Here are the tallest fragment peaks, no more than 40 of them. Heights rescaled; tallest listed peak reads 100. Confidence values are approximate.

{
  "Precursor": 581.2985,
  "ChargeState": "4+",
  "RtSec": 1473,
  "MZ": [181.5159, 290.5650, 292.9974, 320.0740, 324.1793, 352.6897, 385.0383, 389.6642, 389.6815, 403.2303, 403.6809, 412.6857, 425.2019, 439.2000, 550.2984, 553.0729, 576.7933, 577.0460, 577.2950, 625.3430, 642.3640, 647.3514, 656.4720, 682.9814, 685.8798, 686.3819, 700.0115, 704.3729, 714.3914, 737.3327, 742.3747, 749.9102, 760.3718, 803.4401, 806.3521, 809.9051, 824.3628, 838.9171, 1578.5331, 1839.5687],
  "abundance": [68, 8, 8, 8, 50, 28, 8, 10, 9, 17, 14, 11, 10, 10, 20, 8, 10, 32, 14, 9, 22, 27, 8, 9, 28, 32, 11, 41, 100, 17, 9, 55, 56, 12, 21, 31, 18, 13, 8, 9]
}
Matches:
1. VSQHGGGGGSAGSGRGPLVGPFVER (0.90)
Mods: none
Elemental formula: C98H156N34O32
Theoretical neutral mass: 2321.1625 Da
Precursor error: +1.0 ppm
Share of listed intensity explained: 76%
Bonds covered: 10 of 24
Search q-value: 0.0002
Protein: Uncharacterized protein (CHLRE_15g636600v5, A0A2K3CWI5)
Residues: 559-583
Stretches of unproven order: V1-G9, G14-L18, V23-R25
Peaks accounted for:
- 324.18: y5(2+)
- 352.69: y6(2+)
- 403.23: y3
- 403.68: b10-H2O(2+)
- 412.69: b10(2+)
- 439.20: b11-H2O(2+)
- 550.30: y4
- 576.79: p-H2O(4+)
- 577.05: p-NH3(4+)
- 577.30: p-NH3(4+) isotope
- 642.36: y12(2+)
- 647.35: y5
- 685.88: y13(2+)
- 686.38: y13(2+) isotope
- 704.37: y6
- 714.39: y14(2+)
- 737.33: b9
- 749.91: y15(2+)
- 760.37: b18(2+)
- 803.44: y7
- 806.35: b10-H2O
- 809.91: b19(2+)
- 824.36: b10

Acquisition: Taxon: Chlamydomonas reinhardtii. Experimental condition: strain: CC-4422 (dhc1b-3, mt+); genotype: dhc1b-3 temperature-sensitive dynein-2 heavy chain mutant; material: cilia; treatment: 34 °C for 10 hours, in situ DSSO cross-linking; medium: Tris-acetate-phosphate (TAP); extract: DSSO cross-linked peptides, size exclusion chromatography fraction; fraction: SEC C4. Enzymatic digestion was performed using trypsin. Instrument used: Orbitrap Eclipse.